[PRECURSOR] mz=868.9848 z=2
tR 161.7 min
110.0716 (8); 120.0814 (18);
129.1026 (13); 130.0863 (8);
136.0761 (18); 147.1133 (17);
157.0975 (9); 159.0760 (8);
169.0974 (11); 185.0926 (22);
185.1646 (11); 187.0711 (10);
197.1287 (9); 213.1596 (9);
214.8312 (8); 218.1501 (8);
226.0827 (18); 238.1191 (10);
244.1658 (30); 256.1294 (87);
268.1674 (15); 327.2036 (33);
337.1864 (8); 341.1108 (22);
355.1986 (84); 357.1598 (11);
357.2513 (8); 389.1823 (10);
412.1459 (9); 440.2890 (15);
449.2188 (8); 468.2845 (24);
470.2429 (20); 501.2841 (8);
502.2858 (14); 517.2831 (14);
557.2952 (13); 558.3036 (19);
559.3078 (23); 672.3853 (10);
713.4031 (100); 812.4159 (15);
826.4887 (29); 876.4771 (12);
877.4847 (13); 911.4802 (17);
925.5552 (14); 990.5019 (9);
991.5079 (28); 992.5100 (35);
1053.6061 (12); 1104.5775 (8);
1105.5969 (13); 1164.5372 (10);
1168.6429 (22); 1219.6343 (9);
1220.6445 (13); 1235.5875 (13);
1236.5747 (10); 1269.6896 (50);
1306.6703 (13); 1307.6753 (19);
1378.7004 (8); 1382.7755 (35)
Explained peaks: 713.4031 y6, 256.1294 b3, 355.1986 b4, 1269.6896 y11, 1382.7755 y12, 327.2036 a4, 244.1658 y2, 826.4887 y7, 468.2845 b5, 1168.6429 y10, 185.0926 b2, 470.2429 int IPVC(+57.02), 147.1133 y1, 911.4802 b9, 268.1674 int PAV, 440.2890 a5, 812.4159 b8, 925.5552 y8, 517.2831 y4, 129.1026 y1-H2O, 1053.6061 y9, 169.0974 int PA, 357.1598 int PVC(+57.02), 185.1646 int VI-CO, 238.1191 b3-H2O, 157.0975 a2, 213.1596 int VI, 197.1287 int PV, 357.2513 y3, 337.1864 b4-H2O, 130.0863 y1-NH3
What it could be:
- SPAVITDQVIPVC(+57.02)LPK 0.99
Molecular formula: C78H133N19O23S | Intensity explained: 63% | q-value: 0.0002 | From protein: Plasminogen (PLG, F1NWX6) | Protein positions: 665-680 | Species: Gallus gallus | Neutral mass: 1735.955 Da

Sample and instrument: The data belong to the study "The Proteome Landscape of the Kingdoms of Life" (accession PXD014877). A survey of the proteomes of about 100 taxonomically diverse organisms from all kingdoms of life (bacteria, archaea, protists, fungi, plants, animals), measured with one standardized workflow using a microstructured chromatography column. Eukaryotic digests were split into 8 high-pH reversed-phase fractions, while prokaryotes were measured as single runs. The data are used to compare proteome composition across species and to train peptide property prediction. Conditions of this sample: organism: Gallus gallus; fraction: high-pH fraction 7. Proteins were proteolysed with trypsin. The instrument in this experiment was Q Exactive; ions were fragmented by HCD.